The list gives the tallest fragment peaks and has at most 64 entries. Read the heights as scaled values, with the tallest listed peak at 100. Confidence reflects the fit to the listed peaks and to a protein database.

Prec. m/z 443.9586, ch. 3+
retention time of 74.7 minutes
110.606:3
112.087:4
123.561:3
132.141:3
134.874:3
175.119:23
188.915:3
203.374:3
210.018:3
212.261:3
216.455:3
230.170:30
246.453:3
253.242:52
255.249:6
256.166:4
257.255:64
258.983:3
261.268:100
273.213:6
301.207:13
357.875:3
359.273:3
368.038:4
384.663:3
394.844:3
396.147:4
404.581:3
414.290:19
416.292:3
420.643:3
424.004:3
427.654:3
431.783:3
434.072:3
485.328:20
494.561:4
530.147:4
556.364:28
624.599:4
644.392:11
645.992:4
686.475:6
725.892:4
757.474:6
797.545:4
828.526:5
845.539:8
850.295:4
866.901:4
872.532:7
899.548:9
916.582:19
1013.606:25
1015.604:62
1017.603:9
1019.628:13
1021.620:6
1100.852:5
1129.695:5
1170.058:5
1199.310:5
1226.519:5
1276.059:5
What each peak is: [(175.119, "y1 +R"), (845.539, "y5"), (916.582, "y6 +A"), (301.207, "b1 +[TMT6plex]-A"), (414.290, "b2 +I"), (485.328, "b3 +A"), (556.364, "b4 +A"), (644.392, "y3-17"), (757.474, "y4-17"), (899.548, "y6-17"), (273.213, "a1"), (256.166, "IAA internal"), (112.087, "R-17 immonium"), (230.170, "whole tag")]
Ranked matches:
#1 [TMT6plex]-AIAALK[TMT6plex]ER: probable, 95%
Mods: a TMT 6/10/11-plex tag on the N-terminus and a TMT 6/10/11-plex tag on K6
Elemental formula: C54[13C]8H110N14[15N]2O15
Precursor mass error: -0.4 ppm
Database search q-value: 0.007

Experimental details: Organism: Mytilus galloprovincialis. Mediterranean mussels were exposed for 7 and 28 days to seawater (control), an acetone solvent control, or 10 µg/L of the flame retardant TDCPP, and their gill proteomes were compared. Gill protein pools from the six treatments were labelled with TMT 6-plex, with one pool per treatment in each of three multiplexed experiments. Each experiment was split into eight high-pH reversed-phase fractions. Experimental condition: run type: fraction series; material: gills; mixed conditions: control, solvent control (acetone) and TDCPP 10 µg/L at 7 and 28 days; extract: high pH reversed-phase peptide fraction; fraction: fraction 7. Proteolytic enzyme: trypsin. The experiment used LTQ Orbitrap Elite as its mass spectrometer.